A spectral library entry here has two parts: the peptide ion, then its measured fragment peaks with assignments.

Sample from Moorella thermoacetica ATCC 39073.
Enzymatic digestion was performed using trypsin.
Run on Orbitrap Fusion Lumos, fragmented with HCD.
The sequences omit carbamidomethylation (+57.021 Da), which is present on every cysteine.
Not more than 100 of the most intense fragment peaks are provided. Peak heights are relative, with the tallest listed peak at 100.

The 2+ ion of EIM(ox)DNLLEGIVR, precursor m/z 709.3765
110.071[26]
120.081[39]
129.066[10]
129.102[31]
130.086[12]
136.076[53]
141.102[13]
143.118[20]
147.113[25]
155.081[11]
157.134[18]
159.092[23]
167.081[10]
169.134[16]
171.113[19]
173.129[12]
175.120[71] = y1
178.240[41]
178.259[17]
183.113[10]
185.092[20]
185.128[18]
187.145[17]
197.129[19]
201.123[17]
207.113[13]
212.104[10]
215.139[55] = a2
216.115[15]
217.135[14]
228.134[14]
232.140[10]
233.095[22]
235.109[10]
240.134[18]
242.149[11]
243.134[19] = b2
244.109[41]
245.134[12]
261.091[10]
263.070[18]
270.182[11] = int GIV
272.172[13]
274.188[18] = y2
283.141[13]
284.124[14]
372.159[41] = b3-H2O
375.149[18]
377.110[11]
395.203[14]
444.293[47] = y4
446.182[22]
487.189[14] = b4-H2O
556.210[11]
561.314[12]
571.364[17]
573.341[59] = y5
601.234[13] = b5-H2O
621.300[11]
630.324[51]
651.321[16]
669.805[29]
670.311[35]
679.317[17]
686.421[100] = y6
690.823[13]
691.326[26]
696.408[12]
699.824[49]
714.305[29]
717.412[12]
743.405[38]
744.399[10]
751.377[17]
775.442[19]
790.370[23]
799.505[43] = y7
829.440[38]
858.431[38]
887.518[35]
888.508[16]
903.457[13]
913.553[39] = y8
914.469[13]
922.486[17]
971.512[21]
975.581[10]
984.578[11]
986.496[11]
1011.536[10]
1028.583[60] = y9
1033.488[13]
1034.495[29]
1042.551[24]
1111.608[32] = y10-CH4SO
1121.539[12]
1134.556[18]
1173.625[19]
1175.615[20] = y10
1202.545[13]
ID confidence: 90%

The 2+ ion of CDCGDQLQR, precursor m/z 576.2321
110.071[16]
127.087[7]
129.103[33]
130.086[12]
133.043[54] = a1
133.061[5]
136.076[11]
139.050[7]
147.113[24]
157.061[9]
158.092[18] = y1-NH3
173.129[7]
175.119[91] = y1
178.252[23]
185.056[24]
185.165[9]
187.072[5]
197.129[39]
199.072[5]
201.124[9]
204.134[7]
205.082[14]
209.104[5]
213.033[8]
213.160[13]
215.139[59]
215.162[5]
217.082[5]
218.060[6] = int CG
225.124[21]
227.066[19]
227.176[4]
230.059[37]
233.132[13]
240.134[6]
242.150[7] = int QL
243.133[19]
245.076[16]
246.156[4]
246.183[6]
247.112[8]
248.071[10] = a2
248.162[14]
249.162[16]
252.100[10]
255.145[15]
258.054[8] = b2-H2O
259.039[9]
261.127[14]
269.125[6]
270.145[10]
271.177[7]
272.171[28]
274.188[8]
275.139[4]
276.065[44] = b2
286.151[12] = y2-NH3
288.155[6]
293.093[9]
294.148[6]
298.103[9]
303.176[36] = y2
316.114[24]
317.125[9]
328.058[5]
330.166[6]
333.087[12] = int DCG
334.125[10]
354.165[11]
362.248[9]
363.251[11]
372.172[6]
374.211[21]
385.082[5]
399.238[5] = y3-NH3
408.102[5] = a3
416.261[26] = y3
430.208[5]
436.094[18] = b3
438.154[4]
438.706[6] = y7++
461.147[6] = int CGDQ
462.246[7]
469.194[6]
513.339[6]
526.311[6] = y4-H2O
527.299[21] = y4-NH3
544.321[59] = y4
558.327[6]
559.291[17]
567.731[6]
608.142[7] = b5
659.348[24] = y5
699.345[6] = y6-NH3
712.385[5]
716.369[97] = y6
859.380[11] = y7-NH3
876.399[100] = y7
974.393[6] = y8-NH3
991.429[43] = y8
ID confidence: 99%

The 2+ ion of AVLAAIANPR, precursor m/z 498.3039
110.071[8]
120.081[2]
129.102[2]
130.086[1]
136.076[2]
140.143[2]
141.102[1]
143.082[1] = int AA
143.118[43] = a2
143.131[1]
147.113[1]
156.077[8]
157.120[1]
157.134[16] = int LA-CO
169.097[1]
171.113[35] = b2
175.119[4] = y1
178.242[4]
178.261[1]
183.149[1]
185.129[19] = int LA
185.164[4] = int VL-CO
186.123[6]
197.129[3]
211.144[2]
212.140[1]
213.161[2] = int VL
214.118[2]
227.115[3]
239.175[7]
242.149[2]
255.145[11] = y2-NH3
256.166[12] = int LAA
257.140[4]
262.103[1]
272.172[11] = y2
284.197[26] = b3
285.136[4]
285.194[2]
285.672[3] = y5++
299.207[1]
310.214[3]
312.191[3]
313.187[5]
321.192[2] = y6++
327.203[7] = int AAIA
327.240[3] = a4
338.182[1]
341.256[2]
355.234[12] = b4
358.155[1]
369.190[4] = y3-NH3
369.249[2] = int LAAI
380.208[2]
381.250[2]
385.210[1]
386.215[11] = y3
398.277[4] = a5
413.256[1] = y8++
426.271[8] = b5
441.245[1]
457.177[1]
457.252[47] = y4
457.326[2]
467.780[1]
536.237[1]
567.277[1]
570.253[1]
570.336[50] = y5
599.293[2]
639.363[1]
641.373[100] = y6
667.360[1]
694.390[1]
712.410[100] = y7
770.400[1]
781.406[5]
782.391[4]
825.312[1]
825.495[62] = y8
825.675[1]
859.453[1]
879.431[1]
ID confidence: 99%

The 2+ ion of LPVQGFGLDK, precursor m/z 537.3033
120.081[3] = imm(F)
129.103[8] = y1-H2O
130.087[6] = y1-NH3
136.076[7]
143.118[2]
147.113[10] = y1
157.134[9]
169.134[38] = int PV-CO
175.119[6]
178.237[2]
178.257[2]
183.149[18] = a2
185.129[4]
197.129[20] = int PV
211.144[19] = b2
214.155[1]
226.118[2]
228.135[3] = int VQ
244.129[2] = y2-H2O
262.141[12] = y2
283.145[2]
286.141[2] = int GLD
288.203[2]
292.202[2] = b3-H2O
299.636[3]
310.213[5] = b3
320.648[4]
325.187[14] = int PVQ
327.240[1]
329.653[9]
342.662[2]
347.209[1]
351.666[4]
373.151[4]
373.694[2] = y7-H2O++
375.226[2] = y3
378.654[4]
382.208[2] = int PVQG
387.165[2]
392.669[2]
400.665[2]
413.689[2]
414.696[4]
422.684[3]
432.245[14] = y4
433.206[2] = int FGLD
436.202[2]
436.699[2]
438.274[4] = b4
443.209[2]
449.213[1]
458.244[2]
467.215[2]
472.248[6] = y9-NH3++
475.273[2]
475.728[2]
476.218[3]
479.224[1]
480.762[100] = y9++
484.730[23]
490.228[3]
497.229[4]
501.284[2]
503.260[2]
505.740[15]
514.746[71]
519.247[2]
527.751[9]
529.286[1]
559.320[2]
579.314[7] = y5
586.300[2] = int PVQGFG
600.277[3]
601.264[2]
602.332[1]
612.199[1]
618.286[3]
636.336[48] = y6
662.312[1]
671.393[2] = a7
672.406[3]
699.385[4] = b7
713.291[2]
717.360[2]
729.363[1]
746.385[12] = y7-H2O
747.369[43] = y7-NH3
759.360[1]
764.395[54] = y7
784.329[3]
814.413[5]
826.372[3]
828.425[3]
845.458[1] = y8-H2O
863.463[62] = y8
874.515[2]
927.498[4] = b9
942.448[2]
960.516[31] = y9
1034.564[3]
ID confidence: 99%